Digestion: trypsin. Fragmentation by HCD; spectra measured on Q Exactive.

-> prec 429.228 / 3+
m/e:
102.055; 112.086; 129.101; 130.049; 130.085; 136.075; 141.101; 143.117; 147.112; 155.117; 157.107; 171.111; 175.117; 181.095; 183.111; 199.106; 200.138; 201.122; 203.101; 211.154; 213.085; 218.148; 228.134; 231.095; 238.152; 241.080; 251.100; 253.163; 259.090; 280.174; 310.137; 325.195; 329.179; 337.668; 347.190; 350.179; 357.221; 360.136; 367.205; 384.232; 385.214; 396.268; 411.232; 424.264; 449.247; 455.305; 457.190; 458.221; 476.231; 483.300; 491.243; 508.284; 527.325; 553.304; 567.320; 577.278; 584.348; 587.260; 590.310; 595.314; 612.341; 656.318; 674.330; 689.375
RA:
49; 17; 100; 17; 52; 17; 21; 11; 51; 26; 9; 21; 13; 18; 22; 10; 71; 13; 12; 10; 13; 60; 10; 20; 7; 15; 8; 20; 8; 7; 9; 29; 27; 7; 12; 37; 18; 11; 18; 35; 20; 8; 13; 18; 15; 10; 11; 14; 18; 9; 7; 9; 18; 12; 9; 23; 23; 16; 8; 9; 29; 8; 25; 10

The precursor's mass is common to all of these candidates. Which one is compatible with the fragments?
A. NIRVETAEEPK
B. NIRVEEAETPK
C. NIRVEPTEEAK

Chosen: C (NIRVEPTEEAK).

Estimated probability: 0.99
Matched peaks: y1+ (147.112), y2+ (218.148), y3+ (347.190), y4+ (476.231), y5+ (577.278), y6+ (674.330), y6++ (337.668), b2+ (228.134), b3+ (384.232), b4+ (483.300), b5+ (612.341), y1-H2O+ (129.101), y1-NH3+ (130.085), y2-NH3+ (201.122), y3-H2O+ (329.179), y4-H2O+ (458.221), y6-H2O+ (656.318), b3-NH3+ (367.205), b5-NH3+ (595.314), a2+ (200.138), a4+ (455.305), a5+ (584.348), internal TEE (360.136), internal RVE (385.214), internal EPTE (457.190), imm E (102.055), imm R-NH3 (112.086)